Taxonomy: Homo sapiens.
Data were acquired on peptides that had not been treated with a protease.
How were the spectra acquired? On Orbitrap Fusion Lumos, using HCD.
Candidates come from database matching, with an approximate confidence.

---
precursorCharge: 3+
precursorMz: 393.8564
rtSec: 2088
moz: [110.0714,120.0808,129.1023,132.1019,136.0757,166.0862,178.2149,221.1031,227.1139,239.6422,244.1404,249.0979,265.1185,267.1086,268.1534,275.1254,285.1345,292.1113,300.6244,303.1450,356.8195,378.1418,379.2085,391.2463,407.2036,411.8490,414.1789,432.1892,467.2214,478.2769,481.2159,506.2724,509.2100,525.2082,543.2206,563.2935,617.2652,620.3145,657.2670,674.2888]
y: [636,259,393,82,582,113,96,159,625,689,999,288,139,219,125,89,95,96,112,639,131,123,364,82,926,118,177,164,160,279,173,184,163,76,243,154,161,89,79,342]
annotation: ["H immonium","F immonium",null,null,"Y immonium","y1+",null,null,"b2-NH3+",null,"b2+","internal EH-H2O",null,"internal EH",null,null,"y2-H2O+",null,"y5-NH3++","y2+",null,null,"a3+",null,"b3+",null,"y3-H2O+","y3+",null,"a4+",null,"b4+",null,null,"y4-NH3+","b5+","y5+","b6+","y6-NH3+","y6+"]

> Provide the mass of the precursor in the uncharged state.
A neutral mass of 1178.547 Da follows from (m/z − 1.00728) × 3.

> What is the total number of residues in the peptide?
The peptide is 10 residues long.

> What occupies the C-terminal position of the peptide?
Phenylalanine (F).

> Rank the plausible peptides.
SRYVGGQEHF
ID confidence: secure, 99%

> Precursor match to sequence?
The expected m/z is 393.8562, making the error +0.4 ppm.

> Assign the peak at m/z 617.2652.
At m/z 617.2652 the ion is y5+, which denotes the last 5 residues (GQEHF), charge 1+.

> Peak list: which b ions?
b2, b3, b4, b5 and b6.

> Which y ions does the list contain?
y1, y2, y3, y5 and y6.